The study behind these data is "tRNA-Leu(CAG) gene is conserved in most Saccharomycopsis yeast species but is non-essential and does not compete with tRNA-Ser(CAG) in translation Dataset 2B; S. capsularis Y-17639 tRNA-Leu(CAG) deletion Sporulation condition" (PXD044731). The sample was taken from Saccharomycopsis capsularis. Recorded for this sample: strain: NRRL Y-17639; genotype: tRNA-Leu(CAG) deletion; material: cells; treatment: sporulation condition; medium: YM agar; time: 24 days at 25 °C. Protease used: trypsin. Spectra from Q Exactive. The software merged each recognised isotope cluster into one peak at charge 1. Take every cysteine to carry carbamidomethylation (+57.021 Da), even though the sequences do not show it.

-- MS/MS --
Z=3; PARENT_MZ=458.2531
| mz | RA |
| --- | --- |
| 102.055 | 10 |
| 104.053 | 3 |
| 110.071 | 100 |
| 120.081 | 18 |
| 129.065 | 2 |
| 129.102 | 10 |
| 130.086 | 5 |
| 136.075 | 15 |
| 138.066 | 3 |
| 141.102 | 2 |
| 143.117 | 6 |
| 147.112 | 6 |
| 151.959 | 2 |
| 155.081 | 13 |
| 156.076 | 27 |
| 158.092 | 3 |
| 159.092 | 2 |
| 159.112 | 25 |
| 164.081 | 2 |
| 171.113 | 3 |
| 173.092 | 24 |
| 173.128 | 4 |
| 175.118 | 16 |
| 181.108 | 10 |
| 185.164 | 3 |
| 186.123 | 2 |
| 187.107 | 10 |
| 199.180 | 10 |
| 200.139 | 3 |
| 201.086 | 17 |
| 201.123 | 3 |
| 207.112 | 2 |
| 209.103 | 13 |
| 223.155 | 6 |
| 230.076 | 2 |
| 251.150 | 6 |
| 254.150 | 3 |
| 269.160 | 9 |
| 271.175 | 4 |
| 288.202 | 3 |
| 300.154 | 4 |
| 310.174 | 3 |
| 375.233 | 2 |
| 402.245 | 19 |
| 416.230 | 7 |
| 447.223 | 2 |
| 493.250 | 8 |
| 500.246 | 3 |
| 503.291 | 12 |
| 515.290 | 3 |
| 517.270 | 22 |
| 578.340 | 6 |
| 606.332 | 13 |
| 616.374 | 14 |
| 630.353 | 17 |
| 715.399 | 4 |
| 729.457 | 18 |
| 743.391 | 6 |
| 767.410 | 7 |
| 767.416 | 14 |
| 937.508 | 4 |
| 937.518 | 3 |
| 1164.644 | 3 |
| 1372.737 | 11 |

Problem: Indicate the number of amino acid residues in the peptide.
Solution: It has 13 residues.

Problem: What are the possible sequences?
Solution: HAGGIGLHIN(+0.98)NIR - high, 95%

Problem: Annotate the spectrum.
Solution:
y(1)	175.118
y(2)	288.202
y(3)	402.245
y(4)	517.270
y(5)	630.353
y(6)	767.416
y(8)	937.518
y(11)	1164.644
b(2)	209.103
b(6)	493.250
b(7)	606.332
b(8)	743.391
y(1)-NH3	158.092
y(2)-NH3	271.175
y(4)-NH3	500.246
a(2)	181.108
a(7)	578.340
a(8)	715.399
p	1372.737
int(AG)	129.065
int(GI-CO)	143.117
int(GI)	171.113
int(LH-CO)	223.155
int(N(+0.98)N)	230.076
int(LH)	251.150
immonium H	110.071

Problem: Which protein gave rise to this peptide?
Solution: Ribonucleoside-diphosphate reductase (DASC09_063930, A0AAV5QWH6, Saccharomycopsis crataegensis), residues 244 to 256.

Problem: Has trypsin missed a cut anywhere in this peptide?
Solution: Zero missed sites.

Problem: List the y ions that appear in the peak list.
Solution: y1, y2, y3, y4, y5, y6, y8 and y11.